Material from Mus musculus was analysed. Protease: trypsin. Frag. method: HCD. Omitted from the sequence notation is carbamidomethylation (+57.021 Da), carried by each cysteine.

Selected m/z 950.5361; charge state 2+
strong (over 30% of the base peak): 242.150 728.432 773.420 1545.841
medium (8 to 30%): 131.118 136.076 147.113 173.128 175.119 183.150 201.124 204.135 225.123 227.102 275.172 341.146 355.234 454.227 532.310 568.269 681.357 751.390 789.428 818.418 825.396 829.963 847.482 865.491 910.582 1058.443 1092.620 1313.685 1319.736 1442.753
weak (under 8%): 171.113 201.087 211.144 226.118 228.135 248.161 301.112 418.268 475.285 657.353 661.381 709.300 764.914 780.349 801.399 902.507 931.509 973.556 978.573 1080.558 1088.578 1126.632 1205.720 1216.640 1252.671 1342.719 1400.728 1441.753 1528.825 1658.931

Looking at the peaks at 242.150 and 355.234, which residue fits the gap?
Observed difference: 113.084. Matching residue: leucine or isoleucine (L/I). Residue mass: 113.084.

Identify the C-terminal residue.
The residue is lysine (K).

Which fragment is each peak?
| m/z | ion |
|---|---|
| 242.15 | b2 |
| 728.43 | y8 |
| 1545.84 | y15 |
| 773.42 | y15^2 |
| 865.49 | y9 |
| 341.15 | internal-PEN |
| 225.12 | b2-NH3 |
| 147.11 | y1 |
| 1092.62 | y11 |
| 532.31 | y6 |
| 829.96 | y16^2 |
| 355.23 | b3 |
| 275.17 | y3 |
| 204.14 | y2 |
| 173.13 | internal-SL-CO |
| 847.48 | y9-H2O |
| 681.36 | internal-PENLNI |
| 201.12 | internal-SL |
| 227.10 | internal-PE |
| 1319.74 | y13 |
| 183.15 | internal-LP-CO |
| 978.57 | y10 |
| 475.29 | y5 |
| 1658.93 | y16 |
| 1528.83 | y15-NH3 |
| 764.91 | y15-NH3^2 |
| 228.14 | internal-NL |
| 1252.67 | b11-NH3 |
| 211.14 | internal-LP |

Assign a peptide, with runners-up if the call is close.
LQLPENLNIHPVGSLAGK
Assignment confidence: high

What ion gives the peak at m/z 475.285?
The annotation at m/z 475.285 is y5, which stands for the last 5 residues (SLAGK), charge 1+.